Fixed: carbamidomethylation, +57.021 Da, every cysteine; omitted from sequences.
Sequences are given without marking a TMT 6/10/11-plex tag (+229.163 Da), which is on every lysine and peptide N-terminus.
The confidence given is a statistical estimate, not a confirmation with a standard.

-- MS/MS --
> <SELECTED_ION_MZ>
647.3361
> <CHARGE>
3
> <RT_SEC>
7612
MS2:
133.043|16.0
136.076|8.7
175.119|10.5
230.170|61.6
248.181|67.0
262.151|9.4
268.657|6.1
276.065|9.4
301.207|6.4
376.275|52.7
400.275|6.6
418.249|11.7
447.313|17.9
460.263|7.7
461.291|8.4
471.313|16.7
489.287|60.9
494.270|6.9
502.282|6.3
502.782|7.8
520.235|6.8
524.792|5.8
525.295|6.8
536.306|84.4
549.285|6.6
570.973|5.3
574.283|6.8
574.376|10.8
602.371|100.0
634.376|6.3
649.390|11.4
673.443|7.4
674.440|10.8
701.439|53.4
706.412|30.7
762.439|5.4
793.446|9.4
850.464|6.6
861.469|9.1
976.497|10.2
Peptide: STALVCDNGSGLCK [high, 99%]
Calculated monoisotopic mass: 1938.9909 Da | Intensity explained: 71% | Bonds covered: 12 of 13 | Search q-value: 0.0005 | From protein: Actin, aortic smooth muscle (ACTA2, P62736) | Position in protein: 7-20 | Protein's organism: Homo sapiens | Termini: one end was not made by the enzyme
Annotation: 133.043 (Imm-C(cam)); 230.170 (intact tag); 268.657 (y2(2+)); 276.065 (internal-CD); 376.275 (y1); 418.249 (b2); 461.291 (a3); 489.287 (b3); 536.306 (y2); 574.376 (a4); 602.371 (b4); 649.390 (y3); 673.443 (a5); 701.439 (b5); 706.412 (y4); 793.446 (y5); 850.464 (y6); 861.469 (b6); 976.497 (b7)

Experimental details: The origin of the sample is Homo sapiens. Sample conditions: material: lung tissue; clinical group: never-smoker lung adenocarcinoma without EGFR or ALK alteration; extract: tryptic peptides, high-pH reversed-phase fraction, global proteome; fraction: 20. Protein digestion was performed with trypsin. Fragmentation: HCD; instrument: Q Exactive.